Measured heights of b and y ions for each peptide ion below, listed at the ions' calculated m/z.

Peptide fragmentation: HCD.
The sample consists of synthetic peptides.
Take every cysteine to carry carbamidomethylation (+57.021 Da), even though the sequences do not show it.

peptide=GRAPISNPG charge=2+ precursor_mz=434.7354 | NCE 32
173.092	100	y2
214.130	4	b2
285.167	6	b3
287.135	1	y3
382.220	1	b4
495.304	9	b5
582.336	11	b6
696.379	50	b7

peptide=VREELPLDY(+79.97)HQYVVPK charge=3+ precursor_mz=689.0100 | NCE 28
147.113	9	y1
244.166	100	y2
256.177	1	b2
343.234	13	y3
362.703	3	b6^2
435.745	4	y7^2
442.302	1	y4
514.262	6	b4
557.260	21	y8^2
605.366	4	y5
614.774	4	y9^2
627.346	19	b5
666.803	6	b10^2
719.842	4	y11^2
730.832	35	b11^2
733.424	6	y6
776.384	2	y12^2
812.364	53	b12^2
837.483	4	b7
861.898	68	b13^2
911.432	54	b14^2
952.510	25	b8
1113.513	2	y8
1195.539	5	b9
1228.540	3	y9
1332.598	4	b10

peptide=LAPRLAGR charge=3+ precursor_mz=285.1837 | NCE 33
175.119	50	y1
185.128	11	b2
232.140	11	y2
286.685	14	y5^2
303.178	37	y3
335.211	100	y6^2
370.730	54	y7^2
416.262	86	y4
438.282	9	b4

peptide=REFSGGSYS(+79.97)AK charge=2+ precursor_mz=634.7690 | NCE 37
147.113	59	y1
218.150	14	y2
286.151	8	b2
361.167	2	b7^2
433.219	9	b3
520.251	14	b4
577.273	50	b5
634.294	59	b6
721.326	100	b7
884.390	27	b8

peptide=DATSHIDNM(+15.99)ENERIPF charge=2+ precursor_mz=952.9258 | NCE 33
166.086	4	y1
187.071	19	b2
263.139	84	y2
288.119	40	b3
375.151	2	b4
376.223	7	y3
512.210	100	b5
532.324	26	y4
625.294	46	b6
661.367	10	y5
697.324	3	y11^2
740.321	26	b7
765.318	35	b13^2
775.410	21	y6
809.370	9	y13^2
821.860	16	b14^2
854.364	9	b8
859.894	6	y14^2
895.412	4	y15^2
904.452	17	y7
1001.399	4	b9
1051.488	6	y8
1130.442	4	b10
1165.531	11	y9
1280.558	20	y10
1393.642	11	y11

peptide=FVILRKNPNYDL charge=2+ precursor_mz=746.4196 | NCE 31
132.102	3	y1
247.144	71	b2
360.228	18	b3
410.192	4	y3
436.279	11	b7^2
484.806	6	b8^2
541.827	36	b9^2
566.809	7	y9^2
621.288	41	y5
623.351	43	y10^2
629.413	18	b5
672.885	12	y11^2
680.872	83	b11^2
735.331	4	y6
757.508	35	b6
863.426	6	y7
871.551	100	b7
968.604	6	b8
1019.527	18	y8
1082.647	23	b9
1132.611	26	y9
1245.710	39	b10

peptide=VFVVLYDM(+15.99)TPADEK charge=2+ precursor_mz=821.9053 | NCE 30
147.113	5	y1
247.144	100	b2
276.155	7	y2
346.213	72	b3
391.182	6	y3
445.281	15	b4
462.219	3	y4
543.226	4	y9^2
558.365	4	b5
559.272	51	y5
599.768	4	y10^2
660.320	9	y6
807.355	11	y7
922.382	24	y8
1085.446	46	y9
1198.530	35	y10
1297.598	17	y11
1396.667	7	y12

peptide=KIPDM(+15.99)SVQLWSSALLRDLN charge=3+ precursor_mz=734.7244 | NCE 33
133.061	30	y1
242.186	22	b2
344.670	3	b6^2
372.224	3	y6^2
394.205	7	b7^2
454.266	4	b4
458.234	19	b8^2
514.776	17	b9^2
517.273	39	y4
601.301	4	b5
607.816	14	b10^2
630.357	58	y5
651.332	6	b11^2
688.333	12	b6
743.441	62	y6
814.478	36	y7
901.510	59	y8
915.460	58	b8
921.501	3	b16^2
979.014	13	b17^2
988.542	100	y9
1028.544	64	b9
1035.556	4	b18^2
1174.621	26	y10
1214.624	4	b10
1287.706	6	y11

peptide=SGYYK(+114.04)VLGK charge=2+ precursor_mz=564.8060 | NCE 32
145.061	16	b2
147.113	22	y1
204.134	100	y2
308.124	37	b3
317.218	46	y3
411.248	5	y6^2
416.287	40	y4
471.187	4	b4
492.779	4	y7^2
658.425	44	y5
713.325	6	b5
812.394	4	b6
821.488	38	y6
925.478	2	b7
984.551	3	y7